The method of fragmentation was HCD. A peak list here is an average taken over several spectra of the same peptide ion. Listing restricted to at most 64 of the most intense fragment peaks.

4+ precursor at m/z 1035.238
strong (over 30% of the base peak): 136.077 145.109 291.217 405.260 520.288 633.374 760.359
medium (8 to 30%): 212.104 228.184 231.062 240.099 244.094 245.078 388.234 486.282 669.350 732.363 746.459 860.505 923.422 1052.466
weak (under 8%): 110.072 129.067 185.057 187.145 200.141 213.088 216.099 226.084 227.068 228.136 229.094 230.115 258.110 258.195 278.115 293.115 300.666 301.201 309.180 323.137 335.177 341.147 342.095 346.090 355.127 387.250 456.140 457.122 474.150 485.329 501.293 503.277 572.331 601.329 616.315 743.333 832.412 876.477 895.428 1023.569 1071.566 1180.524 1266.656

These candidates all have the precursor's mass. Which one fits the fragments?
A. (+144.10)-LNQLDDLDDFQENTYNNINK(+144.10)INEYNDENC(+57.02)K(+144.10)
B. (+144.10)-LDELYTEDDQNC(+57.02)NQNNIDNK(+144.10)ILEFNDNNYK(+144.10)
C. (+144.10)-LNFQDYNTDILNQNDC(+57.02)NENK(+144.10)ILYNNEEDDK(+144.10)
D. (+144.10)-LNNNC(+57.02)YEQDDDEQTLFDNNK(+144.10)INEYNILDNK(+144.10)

The answer is D.

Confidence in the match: 0.99
Fragment ions:
y1 291.217
y2 405.260
y3 520.288
y4 633.374
y5 746.459
y6 860.505
y7 1023.569
y9 1266.656
y15++ 1071.566
b1 258.195
b3 486.282
b5 760.359
b6 923.422
b7 1052.466
b8 1180.524
y2-H2O 387.250
y2-NH3 388.234
b5-NH3 743.333
a5 732.363
a6 895.428
int(IN-CO) 200.141
int(QT-H2O) 212.104
int(QD-CO) 216.099
int(DE-H2O) 227.068
int(IN) 228.136
int(NN) 229.094
int(QT) 230.115
int(DD) 231.062
int(EQ-H2O) 240.099
int(QD) 244.094
int(DE) 245.078
int(EQ) 258.110
int(YN) 278.115
int(YE) 293.115
int(DDD) 346.090
int(QDDD) 474.150
int(NNK(+144.10)) 501.293
int(DNNK(+144.10)) 616.315
immonium Y 136.077
tag ion 145.109